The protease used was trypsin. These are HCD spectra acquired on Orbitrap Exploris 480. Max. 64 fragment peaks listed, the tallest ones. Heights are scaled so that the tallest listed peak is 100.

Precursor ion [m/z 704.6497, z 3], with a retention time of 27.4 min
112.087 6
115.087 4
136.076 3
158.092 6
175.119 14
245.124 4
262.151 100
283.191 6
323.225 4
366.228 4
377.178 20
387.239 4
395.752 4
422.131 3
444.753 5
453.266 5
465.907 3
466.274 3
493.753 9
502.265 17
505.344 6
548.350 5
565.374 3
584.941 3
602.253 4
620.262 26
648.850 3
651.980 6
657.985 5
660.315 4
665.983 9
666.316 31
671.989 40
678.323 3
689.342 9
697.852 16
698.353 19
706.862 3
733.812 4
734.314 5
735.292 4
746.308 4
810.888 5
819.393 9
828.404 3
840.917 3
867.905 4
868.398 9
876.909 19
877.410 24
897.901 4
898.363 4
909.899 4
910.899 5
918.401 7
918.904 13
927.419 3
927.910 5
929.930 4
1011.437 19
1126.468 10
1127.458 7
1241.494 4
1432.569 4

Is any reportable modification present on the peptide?
Yes, a TMTpro tag on the N-terminus and phosphorylation on S3.

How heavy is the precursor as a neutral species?
2110.927 Da = 3 × (m/z − 1.00728).

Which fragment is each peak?
y1+ at 175.119, y2+ at 262.151, y3+ at 377.178, y5+ at 620.262, y6+ at 735.292, y7+ at 898.363, y8+ at 1011.437, y9+ at 1126.468, y10+ at 1241.494, b2+ at 548.350, b11++ at 868.398, y1-NH3+ at 158.092, y2-NH3+ at 245.124, y5-H2O+ at 602.253, y12-H3PO4++ at 733.812, b4-H3PO4++ at 387.239, b5-H3PO4++ at 444.753, b6-H3PO4++ at 502.265, b9-H3PO4++ at 697.852, b11-H3PO4++ at 819.393, b12-H3PO4++ at 876.909, precursor-H3PO4+++ at 671.989, immonium R-NH3 at 112.087, immonium Y at 136.076, b9-H3PO4++ isotope at 698.353, y12-H3PO4++ isotope at 734.314, b12-H3PO4++ isotope at 877.410

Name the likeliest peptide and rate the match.
[TMTpro]-SRS[Phospho]RDDLYDQDDSR
Confidence: good
Runners-up: [TMTpro]-S[Phospho]RSRDDLYDQDDSR (speculative)
Too few site-determining ions to place the modification firmly.